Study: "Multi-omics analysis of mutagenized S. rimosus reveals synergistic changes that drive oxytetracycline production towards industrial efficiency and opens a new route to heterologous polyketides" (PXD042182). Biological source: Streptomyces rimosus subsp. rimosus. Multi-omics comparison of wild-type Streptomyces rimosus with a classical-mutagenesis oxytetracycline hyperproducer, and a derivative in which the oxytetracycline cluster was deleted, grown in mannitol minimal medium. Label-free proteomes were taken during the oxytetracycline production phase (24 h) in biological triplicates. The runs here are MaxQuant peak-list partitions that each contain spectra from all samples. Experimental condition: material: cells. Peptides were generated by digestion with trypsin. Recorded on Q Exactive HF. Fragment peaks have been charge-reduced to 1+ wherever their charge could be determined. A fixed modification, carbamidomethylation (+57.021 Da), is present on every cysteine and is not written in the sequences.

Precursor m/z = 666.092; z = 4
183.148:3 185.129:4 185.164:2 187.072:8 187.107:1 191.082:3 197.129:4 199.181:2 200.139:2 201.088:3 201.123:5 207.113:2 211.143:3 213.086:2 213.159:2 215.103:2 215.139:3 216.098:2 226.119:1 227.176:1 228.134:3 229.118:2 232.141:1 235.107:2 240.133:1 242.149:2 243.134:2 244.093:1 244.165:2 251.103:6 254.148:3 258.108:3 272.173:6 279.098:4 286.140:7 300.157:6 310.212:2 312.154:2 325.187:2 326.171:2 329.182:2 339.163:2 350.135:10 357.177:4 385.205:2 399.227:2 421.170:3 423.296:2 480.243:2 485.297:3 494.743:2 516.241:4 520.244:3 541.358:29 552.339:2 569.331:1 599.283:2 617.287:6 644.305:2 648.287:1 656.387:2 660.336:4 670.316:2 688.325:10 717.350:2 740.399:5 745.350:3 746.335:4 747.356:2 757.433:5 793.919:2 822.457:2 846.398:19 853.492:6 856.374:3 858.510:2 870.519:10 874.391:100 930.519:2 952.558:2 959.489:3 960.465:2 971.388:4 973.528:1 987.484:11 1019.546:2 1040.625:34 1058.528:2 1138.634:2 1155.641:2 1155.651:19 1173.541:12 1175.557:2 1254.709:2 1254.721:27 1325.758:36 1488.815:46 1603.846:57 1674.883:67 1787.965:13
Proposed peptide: RPMMTAGEIADYAVDAVLTDLRPR (0.99)
Modifications: none
Monoisotopic mass: 2660.3414 Da
Intensity explained: 87%
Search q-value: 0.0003
Protein: PTS-dependent dihydroxyacetone kinase, dihydroxyacetone-binding subunit DhaK (dhaK2, A0ABY3ZBZ6)
Observed mass: 2660.339 Da
Residues whose order the peaks leave open: R1-M3, L21-R22, P23-R24
Assigned peaks:
- 185.13: int. IA
- 185.16: int. VL-CO
- 187.07: int. GE
- 187.11: int. VD-CO
- 197.13: int. LT-H2O
- 201.12: int. DL-CO
- 207.11: int. YA-CO
- 213.16: int. VL
- 215.10: int. VD
- 215.14: int. LT
- 229.12: int. DL
- 235.11: int. YA
- 243.13: int. EI
- 251.10: int. DY-CO
- 258.11: int. AGE
- 272.17: y2
- 279.10: int. DY
- 286.14: int. AVD
- 300.16: int. GEI
- 350.14: int. ADY
- 357.18: int. AVDA
- 385.21: b3
- 399.23: int. DAVL
- 421.17: int. ADYA
- 485.30: y8 2+
- 516.24: b4
- 541.36: y4
- 599.28: b5-H2O
- 617.29: b5
- 656.39: y5
- 660.34: a6
- 670.32: b6-H2O
- 688.33: b6
- 717.35: a7
- 745.35: b7
- 757.43: y6
- 793.92: y14-NH3 2+
- 846.40: a8
- 853.49: y7-NH3
- 856.37: b8-H2O
- 870.52: y7
- 874.39: b8
- 952.56: y8-NH3
- 987.48: b9
- 1040.63: y9
- 1138.63: y10-NH3
- 1155.65: y10
- 1173.54: b11
- 1254.72: y11
- 1325.76: y12
- 1488.82: y13
- 1603.85: y14
- 1674.88: y15
- 1787.97: y16